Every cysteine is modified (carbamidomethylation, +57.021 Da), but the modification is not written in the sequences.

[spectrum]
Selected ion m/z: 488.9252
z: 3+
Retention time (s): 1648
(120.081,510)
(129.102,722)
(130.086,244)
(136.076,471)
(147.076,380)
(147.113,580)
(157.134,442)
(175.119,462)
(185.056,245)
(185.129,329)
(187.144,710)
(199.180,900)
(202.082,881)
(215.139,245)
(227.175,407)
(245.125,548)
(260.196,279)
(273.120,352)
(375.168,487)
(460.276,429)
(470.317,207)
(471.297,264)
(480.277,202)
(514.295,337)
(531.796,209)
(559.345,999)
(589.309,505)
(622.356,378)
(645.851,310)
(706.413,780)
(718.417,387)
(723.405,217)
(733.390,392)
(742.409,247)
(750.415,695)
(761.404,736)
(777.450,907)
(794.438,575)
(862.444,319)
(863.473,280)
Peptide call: SSLDSEKPFVLDK
Confidence: fairly high, 90%
Other candidates: nothing close
Explained intensity: 21%
Bonds covered: 5 of 12
Observed mass: 1463.754 Da
Fragment assignments: Imm-F at 120.081; y1-H2O at 129.102; y1-NH3 at 130.086; a2 at 147.076; y1 at 147.113; y9++ at 531.796; y10++ at 589.309; y11++ at 645.851; y6 at 718.417
Probably co-isolated: SNAFVAELK/2 at m/z 489.77, with b2 at 202.082; y2 at 260.196; b3 at 273.120; y4 at 460.276; y5 at 559.345; y6 at 706.413; y7 at 777.450

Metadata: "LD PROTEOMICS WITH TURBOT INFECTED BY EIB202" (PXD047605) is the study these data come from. Biological source: Scophthalmus maximus. The sample: material: liver lipid droplets; time: 48 hours post-injection; treatment: PBS injection (control). Enzyme: trypsin. These are HCD spectra acquired on Q Exactive HF.